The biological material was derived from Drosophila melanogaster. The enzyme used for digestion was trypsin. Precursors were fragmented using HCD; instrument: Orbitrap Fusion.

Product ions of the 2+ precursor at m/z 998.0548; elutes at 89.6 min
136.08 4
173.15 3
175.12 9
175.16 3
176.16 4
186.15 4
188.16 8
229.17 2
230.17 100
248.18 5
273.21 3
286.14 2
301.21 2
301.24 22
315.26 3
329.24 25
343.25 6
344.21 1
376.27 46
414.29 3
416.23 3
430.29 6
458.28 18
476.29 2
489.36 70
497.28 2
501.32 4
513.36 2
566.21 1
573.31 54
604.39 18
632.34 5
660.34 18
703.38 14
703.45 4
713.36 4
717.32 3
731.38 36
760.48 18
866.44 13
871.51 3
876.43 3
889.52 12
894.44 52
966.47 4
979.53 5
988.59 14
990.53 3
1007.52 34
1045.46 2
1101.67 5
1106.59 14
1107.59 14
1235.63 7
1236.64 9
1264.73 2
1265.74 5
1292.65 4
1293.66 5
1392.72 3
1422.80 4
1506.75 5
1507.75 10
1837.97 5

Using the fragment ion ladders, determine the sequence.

The neutral mass of the precursor (m/z 998.0548, 2+) is 1994.095 Da.

The y-ion series, read from the C-terminus, with a start of 19.018 (water plus a proton):
y1 376.27: +357.25 = K(+229.16)
y2 489.36: +113.09 = L/I
y3 604.39: +115.03 = D
y4 703.45: +99.06 = V
y5 760.48: +57.03 = G
y6 889.52: +129.04 = E
y7 988.59: +99.07 = V
y8 1101.67: +113.08 = L/I
y9 1264.73: +163.06 = Y
y11 1422.80: +158.07 = maybe A + S, or G + T; order not shown
What remains between the final y ion and the whole peptide (MH+)? 572.30 = a gap that this step does not resolve

b series, read from the N-terminus, beginning at a proton (1.007):
b1 329.24: +328.23 = V with the terminal +229.16
b2 458.28: +129.04 = E
b3 573.31: +115.03 = D
b4 660.34: +87.03 = S
b5 731.38: +71.04 = A
b6 894.44: +163.06 = Y
b7 1007.52: +113.08 = L/I
b8 1106.59: +99.07 = V
b9 1235.63: +129.04 = E
b10 1292.65: +57.02 = G
b12 1506.75: +214.10 = maybe D + V; order not shown
Beyond the last b ion, up to the whole peptide (MH+, less water): 470.34 = maybe K(+229.16) + L/I; order not shown

With a calculated mass of 1994.098 Da, [TMT6plex]-VEDSAYIVEGVDIK[TMT6plex] is the matched peptide. Caveat: nothing in these steps tells L from I.

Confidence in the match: 0.99
Fragment ions: 136.08 [imm(Y)], 230.17 [intact tag], 286.14 [int VEG], 301.24 [a1], 329.24 [b1], 376.27 [y1], 430.29 [a2], 458.28 [b2], 489.36 [y2], 573.31 [b3], 604.39 [y3], 632.34 [a4], 660.34 [b4], 703.38 [a5], 703.45 [y4], 713.36 [b5-H2O], 731.38 [b5], 760.48 [y5], 866.44 [a6], 871.51 [y6-H2O], 876.43 [b6-H2O], 889.52 [y6], 894.44 [b6], 979.53 [a7], 988.59 [y7], 1007.52 [b7], 1101.67 [y8], 1106.59 [b8], 1107.59 [b8 M+1], 1235.63 [b9], 1236.64 [b9 M+1], 1264.73 [y9], 1292.65 [b10], 1293.66 [b10 M+1], 1422.80 [y11], 1506.75 [b12]